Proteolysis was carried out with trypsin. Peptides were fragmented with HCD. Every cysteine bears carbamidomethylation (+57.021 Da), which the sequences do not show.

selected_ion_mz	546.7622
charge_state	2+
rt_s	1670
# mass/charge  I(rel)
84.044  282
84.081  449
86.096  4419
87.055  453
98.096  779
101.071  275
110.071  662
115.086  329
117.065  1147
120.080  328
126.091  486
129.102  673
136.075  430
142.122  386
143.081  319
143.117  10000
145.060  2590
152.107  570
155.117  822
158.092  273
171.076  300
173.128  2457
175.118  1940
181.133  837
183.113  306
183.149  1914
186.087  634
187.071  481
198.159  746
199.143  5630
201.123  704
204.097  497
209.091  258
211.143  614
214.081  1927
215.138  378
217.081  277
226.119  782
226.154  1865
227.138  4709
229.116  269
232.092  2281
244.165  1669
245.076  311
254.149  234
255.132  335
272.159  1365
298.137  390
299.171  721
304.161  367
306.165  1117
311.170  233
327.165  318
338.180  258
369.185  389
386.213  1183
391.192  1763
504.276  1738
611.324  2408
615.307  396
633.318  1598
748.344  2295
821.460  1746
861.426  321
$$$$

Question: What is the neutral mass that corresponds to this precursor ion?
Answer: First m/z − 1.00728, then × 2: 1091.510 Da.

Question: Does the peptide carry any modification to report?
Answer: No modifications to list.

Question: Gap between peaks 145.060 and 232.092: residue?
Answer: Gap of 87.032 observed, consistent with residue mass 87.032 for serine (S).

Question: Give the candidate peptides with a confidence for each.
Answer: {"SGSLDELSER": 0.99}

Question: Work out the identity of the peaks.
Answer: 86.10: L/I immonium, 145.06: b2, 748.34: y6, 232.09: b3, 175.12: y1, 214.08: b3-H2O, 391.19: y3, 504.28: y4, 633.32: y5, 117.07: a2, 204.10: a3, 615.31: y5-H2O, 304.16: y2, 861.43: y7, 327.17: b4-H2O, 84.04: E-H2O immonium, 158.09: y1-NH3

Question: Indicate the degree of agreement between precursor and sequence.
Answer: Theoretical m/z 546.7620; mass error +0.3 ppm.